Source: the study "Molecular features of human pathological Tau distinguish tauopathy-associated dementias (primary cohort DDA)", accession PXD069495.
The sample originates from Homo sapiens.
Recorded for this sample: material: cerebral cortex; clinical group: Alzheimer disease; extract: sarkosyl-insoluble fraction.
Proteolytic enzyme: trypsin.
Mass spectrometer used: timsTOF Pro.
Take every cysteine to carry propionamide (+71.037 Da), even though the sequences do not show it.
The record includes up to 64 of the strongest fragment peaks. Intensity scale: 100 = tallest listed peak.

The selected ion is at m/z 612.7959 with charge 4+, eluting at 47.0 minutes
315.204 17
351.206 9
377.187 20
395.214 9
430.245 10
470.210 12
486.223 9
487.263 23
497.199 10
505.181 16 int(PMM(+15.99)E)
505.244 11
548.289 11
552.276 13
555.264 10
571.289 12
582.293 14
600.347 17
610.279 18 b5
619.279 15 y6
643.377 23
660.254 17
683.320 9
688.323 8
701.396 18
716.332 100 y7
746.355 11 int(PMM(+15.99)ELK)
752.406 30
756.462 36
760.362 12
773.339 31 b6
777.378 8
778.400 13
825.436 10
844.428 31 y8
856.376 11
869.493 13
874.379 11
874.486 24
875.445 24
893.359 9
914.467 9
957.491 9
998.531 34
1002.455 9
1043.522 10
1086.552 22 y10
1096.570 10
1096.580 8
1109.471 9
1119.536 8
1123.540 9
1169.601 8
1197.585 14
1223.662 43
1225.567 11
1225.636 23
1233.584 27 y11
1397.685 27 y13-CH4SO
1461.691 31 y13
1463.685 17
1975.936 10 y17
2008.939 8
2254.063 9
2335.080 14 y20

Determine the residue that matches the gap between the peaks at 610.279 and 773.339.
The gap comes to 163.060. The residue that fits is tyrosine (Y), residue mass 163.063.

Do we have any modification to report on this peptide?
Yes; oxidation on M11.

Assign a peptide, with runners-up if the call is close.
ICANHYITPMM(+15.99)ELKPNAGSDR
Assignment confidence: 85%
Next best: ICANHYITPM(+15.99)MELKPNAGSDR, 15%